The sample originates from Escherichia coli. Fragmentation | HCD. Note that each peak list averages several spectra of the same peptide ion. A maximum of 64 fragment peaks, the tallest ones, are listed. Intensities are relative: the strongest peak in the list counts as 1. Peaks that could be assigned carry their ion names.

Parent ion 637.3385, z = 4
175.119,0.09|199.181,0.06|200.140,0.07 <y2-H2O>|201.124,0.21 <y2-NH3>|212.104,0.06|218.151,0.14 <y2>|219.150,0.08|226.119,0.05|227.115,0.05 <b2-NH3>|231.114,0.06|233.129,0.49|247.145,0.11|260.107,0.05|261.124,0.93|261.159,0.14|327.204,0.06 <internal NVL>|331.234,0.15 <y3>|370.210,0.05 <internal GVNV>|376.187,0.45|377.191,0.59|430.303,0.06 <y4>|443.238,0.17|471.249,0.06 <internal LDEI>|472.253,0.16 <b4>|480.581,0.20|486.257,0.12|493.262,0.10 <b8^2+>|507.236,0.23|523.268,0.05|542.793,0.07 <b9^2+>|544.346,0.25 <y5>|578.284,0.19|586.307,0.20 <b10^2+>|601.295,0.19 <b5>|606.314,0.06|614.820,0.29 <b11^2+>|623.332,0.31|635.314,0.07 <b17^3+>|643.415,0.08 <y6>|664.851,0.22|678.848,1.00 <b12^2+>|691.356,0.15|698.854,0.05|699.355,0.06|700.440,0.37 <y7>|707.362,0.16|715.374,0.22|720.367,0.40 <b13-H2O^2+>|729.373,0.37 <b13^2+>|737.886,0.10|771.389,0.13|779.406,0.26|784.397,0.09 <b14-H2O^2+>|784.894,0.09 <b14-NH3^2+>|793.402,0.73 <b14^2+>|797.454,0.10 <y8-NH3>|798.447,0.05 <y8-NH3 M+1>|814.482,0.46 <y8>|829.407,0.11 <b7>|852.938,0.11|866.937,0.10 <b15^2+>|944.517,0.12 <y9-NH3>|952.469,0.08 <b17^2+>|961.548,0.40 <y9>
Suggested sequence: SRLDEIDRVSGQTQFNGVNVLAK, probability 0.99
PTMs: none | Molecular formula: C108H180N34O37 | Calculated mass: 2545.3249 Da | Share of listed intensity explained: 53%